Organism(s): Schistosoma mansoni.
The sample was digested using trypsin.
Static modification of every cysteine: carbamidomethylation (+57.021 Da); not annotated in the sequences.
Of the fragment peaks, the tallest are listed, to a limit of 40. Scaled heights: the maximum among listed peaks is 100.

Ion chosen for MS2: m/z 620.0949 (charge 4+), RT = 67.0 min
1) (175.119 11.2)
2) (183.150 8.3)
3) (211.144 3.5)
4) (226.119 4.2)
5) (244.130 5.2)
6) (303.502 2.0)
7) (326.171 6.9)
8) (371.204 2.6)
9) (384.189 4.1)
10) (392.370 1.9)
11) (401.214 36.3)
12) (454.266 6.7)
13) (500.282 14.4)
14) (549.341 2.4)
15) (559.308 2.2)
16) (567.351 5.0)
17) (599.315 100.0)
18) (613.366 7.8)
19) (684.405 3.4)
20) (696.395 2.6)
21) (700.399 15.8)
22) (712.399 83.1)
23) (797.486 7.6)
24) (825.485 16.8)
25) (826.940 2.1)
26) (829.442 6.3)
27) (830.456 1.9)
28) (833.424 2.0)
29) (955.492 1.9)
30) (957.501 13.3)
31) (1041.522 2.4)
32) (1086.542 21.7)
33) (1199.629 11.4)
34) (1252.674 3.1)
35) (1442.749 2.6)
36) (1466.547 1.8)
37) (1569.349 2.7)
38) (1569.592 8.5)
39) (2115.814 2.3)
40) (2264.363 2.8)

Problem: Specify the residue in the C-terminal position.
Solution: Arginine (R).

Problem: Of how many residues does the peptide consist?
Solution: Residues: 21.

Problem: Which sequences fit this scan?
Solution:
1) RVDLDIIPLDKLEQESLVPER, 99%

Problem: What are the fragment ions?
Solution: 175.12 y1, 183.15 int. IP-CO, 211.14 int. IP, 244.13 int. DK, 326.17 int. PLD, 371.20 b3, 384.19 y3-NH3, 401.21 y3, 454.27 int. PLDK, 500.28 y4, 567.35 int. PLDKL, 599.32 b5, 613.37 y5, 684.41 a6, 696.40 int. PLDKLE, 700.40 y6, 712.40 b6, 797.49 a7, 825.49 b7, 826.94 y14²⁺, 829.44 y7, 957.50 y8, 1086.54 y9, 1199.63 y10, 1442.75 y12

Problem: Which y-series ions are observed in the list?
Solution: y1, y3, y4, y5, y6, y7, y8, y9, y10, y12 and y14.

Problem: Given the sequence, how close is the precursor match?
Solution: Calculated m/z: 620.0957; error: -1.3 ppm.

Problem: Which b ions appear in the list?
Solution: b3, b5, b6 and b7.